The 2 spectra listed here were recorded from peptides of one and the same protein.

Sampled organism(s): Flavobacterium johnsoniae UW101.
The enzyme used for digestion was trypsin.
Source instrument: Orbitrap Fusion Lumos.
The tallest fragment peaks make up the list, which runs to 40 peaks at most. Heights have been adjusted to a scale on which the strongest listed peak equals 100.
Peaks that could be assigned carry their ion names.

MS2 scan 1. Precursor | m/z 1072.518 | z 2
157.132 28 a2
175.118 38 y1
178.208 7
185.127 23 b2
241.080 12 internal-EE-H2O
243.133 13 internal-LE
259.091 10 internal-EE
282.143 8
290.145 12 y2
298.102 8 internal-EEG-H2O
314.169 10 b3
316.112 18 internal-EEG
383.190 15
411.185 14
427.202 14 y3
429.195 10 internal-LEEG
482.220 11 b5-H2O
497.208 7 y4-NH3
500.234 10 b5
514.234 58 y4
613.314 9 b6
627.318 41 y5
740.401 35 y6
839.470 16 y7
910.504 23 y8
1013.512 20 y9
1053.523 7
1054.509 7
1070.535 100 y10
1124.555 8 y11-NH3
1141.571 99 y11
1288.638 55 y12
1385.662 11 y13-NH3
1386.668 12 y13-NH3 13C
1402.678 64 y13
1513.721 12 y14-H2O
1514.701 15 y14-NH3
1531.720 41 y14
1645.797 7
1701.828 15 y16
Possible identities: {"ALEEGLENFAGCAVIISHDR": 0.99}

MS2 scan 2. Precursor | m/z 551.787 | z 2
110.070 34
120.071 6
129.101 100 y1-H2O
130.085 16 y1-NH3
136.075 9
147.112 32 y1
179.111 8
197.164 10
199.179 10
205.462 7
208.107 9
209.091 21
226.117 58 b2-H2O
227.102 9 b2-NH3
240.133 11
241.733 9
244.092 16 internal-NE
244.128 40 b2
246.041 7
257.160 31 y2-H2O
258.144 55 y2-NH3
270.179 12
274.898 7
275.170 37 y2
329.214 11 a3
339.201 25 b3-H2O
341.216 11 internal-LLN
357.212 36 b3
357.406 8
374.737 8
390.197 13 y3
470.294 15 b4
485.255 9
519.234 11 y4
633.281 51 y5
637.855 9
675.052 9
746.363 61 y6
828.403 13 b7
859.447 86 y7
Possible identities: {"DKLLNEDQK": 0.99}

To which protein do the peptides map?
Energy-dependent translational throttle protein EttA (ettA, A5FFT5).

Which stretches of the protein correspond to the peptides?
DKLLNEDQK (304-312), ALEEGLENFAGCAVIISHDR (491-510).

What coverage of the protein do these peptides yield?
A total of 29 of 563 residues (5%).